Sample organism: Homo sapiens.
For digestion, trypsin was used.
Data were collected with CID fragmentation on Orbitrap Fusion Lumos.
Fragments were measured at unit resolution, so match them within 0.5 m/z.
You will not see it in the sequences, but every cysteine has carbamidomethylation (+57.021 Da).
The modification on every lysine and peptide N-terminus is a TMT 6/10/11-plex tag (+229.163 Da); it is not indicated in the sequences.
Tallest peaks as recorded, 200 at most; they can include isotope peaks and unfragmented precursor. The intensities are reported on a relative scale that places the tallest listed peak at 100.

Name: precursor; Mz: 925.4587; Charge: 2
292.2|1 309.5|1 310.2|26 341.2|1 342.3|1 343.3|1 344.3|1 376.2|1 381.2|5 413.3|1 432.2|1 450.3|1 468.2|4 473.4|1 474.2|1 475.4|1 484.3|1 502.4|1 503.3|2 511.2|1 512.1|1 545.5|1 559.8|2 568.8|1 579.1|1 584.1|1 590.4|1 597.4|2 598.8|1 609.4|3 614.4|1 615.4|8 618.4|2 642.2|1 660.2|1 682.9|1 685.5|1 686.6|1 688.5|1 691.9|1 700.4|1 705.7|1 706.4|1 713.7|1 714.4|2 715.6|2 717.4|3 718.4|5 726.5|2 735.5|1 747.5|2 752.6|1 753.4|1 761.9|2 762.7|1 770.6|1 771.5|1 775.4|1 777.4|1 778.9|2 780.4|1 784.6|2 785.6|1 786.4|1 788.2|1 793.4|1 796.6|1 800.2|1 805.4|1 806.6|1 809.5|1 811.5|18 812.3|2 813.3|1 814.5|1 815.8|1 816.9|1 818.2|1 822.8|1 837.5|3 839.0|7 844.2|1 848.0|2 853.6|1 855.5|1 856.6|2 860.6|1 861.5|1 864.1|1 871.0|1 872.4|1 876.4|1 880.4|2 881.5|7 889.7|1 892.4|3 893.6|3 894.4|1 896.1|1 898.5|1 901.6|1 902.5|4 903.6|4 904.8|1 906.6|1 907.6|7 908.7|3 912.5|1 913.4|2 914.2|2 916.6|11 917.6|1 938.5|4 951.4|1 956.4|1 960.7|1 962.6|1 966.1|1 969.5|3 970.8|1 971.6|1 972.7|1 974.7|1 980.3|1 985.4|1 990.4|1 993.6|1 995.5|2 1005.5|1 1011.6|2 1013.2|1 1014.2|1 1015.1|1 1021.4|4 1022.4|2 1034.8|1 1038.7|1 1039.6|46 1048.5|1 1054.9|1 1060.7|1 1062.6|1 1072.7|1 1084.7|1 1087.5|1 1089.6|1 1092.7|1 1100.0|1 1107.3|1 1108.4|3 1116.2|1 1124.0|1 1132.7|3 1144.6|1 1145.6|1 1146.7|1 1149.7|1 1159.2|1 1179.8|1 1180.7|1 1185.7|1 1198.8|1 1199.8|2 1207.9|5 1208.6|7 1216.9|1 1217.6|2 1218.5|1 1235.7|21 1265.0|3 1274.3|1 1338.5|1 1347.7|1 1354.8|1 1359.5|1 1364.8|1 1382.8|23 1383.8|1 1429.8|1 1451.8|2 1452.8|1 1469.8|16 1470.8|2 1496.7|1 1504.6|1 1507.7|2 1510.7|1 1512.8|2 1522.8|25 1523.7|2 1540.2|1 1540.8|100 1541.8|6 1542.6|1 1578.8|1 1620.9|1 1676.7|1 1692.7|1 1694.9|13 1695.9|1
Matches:
- LCSQYGTPVFSAPGH	99%
Mods: only the fixed ones
Chemical formula: C80[13C]4H125N20[15N]O24S
Intensity explained: 62%
Bonds covered: 11 of 14
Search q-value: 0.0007
Observed mass: 1848.903 Da
Peptide ends: one end was not made by the enzyme
Stretches of unproven order: C2-Q4, P13-G14
Labelled peaks:
| m/z | ion |
|---|---|
| 310.2 | y3 |
| 381.2 | y4 |
| 468.2 | y5 |
| 615.4 | y6 |
| 714.4 | y7 |
| 811.5 | y8 |
| 969.5 | y10 |
| 1132.7 | y11 |
| 1507.7 | y14 |
| 718.4 | b4 |
| 881.5 | b5 |
| 938.5 | b6 |
| 1039.6 | b7 |
| 1235.7 | b9 |
| 1382.8 | b10 |
| 1469.8 | b11 |
| 1540.8 | b12 |
| 1694.9 | b14 |
| 1522.8 | b12-H2O |
| 1011.6 | a7 |
| 916.6 | parent-H2O 2+ |
| 812.3 | y8 iso1 |
| 1383.8 | b10 iso1 |
| 1470.8 | b11 iso1 |
| 1523.7 | b12-H2O iso1 |
| 1541.8 | b12 iso1 |
| 1695.9 | b14 iso1 |